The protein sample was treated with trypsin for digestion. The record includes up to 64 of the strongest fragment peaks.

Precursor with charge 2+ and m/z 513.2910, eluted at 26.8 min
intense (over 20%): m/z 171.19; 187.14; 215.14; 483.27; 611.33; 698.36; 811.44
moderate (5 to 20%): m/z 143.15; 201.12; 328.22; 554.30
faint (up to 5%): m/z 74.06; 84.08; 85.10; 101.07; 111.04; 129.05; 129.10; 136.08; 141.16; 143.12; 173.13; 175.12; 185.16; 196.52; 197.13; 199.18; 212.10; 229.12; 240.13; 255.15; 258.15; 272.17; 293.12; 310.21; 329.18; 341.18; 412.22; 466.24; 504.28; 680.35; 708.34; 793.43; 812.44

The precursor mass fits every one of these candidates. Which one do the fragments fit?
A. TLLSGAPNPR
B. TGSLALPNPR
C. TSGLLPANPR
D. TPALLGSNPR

Choice A (TLLSGAPNPR).

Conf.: 99%
Annotated peaks: 74.06: a1, 173.13: internal-LS-CO, 175.12: y1, 187.14: a2, 197.13: b2-H2O, 201.12: internal-LS, 212.10: internal-PN, 215.14: b2, 240.13: internal-LSG-H2O, 255.15: y2-NH3, 258.15: internal-LSG, 272.17: y2, 310.21: b3-H2O, 328.22: b3, 329.18: internal-LSGA, 466.24: y4-NH3, 483.27: y4, 504.28: precursor-H2O(2+), 554.30: y5, 611.33: y6, 680.35: y7-H2O, 698.36: y7, 793.43: y8-H2O, 811.44: y8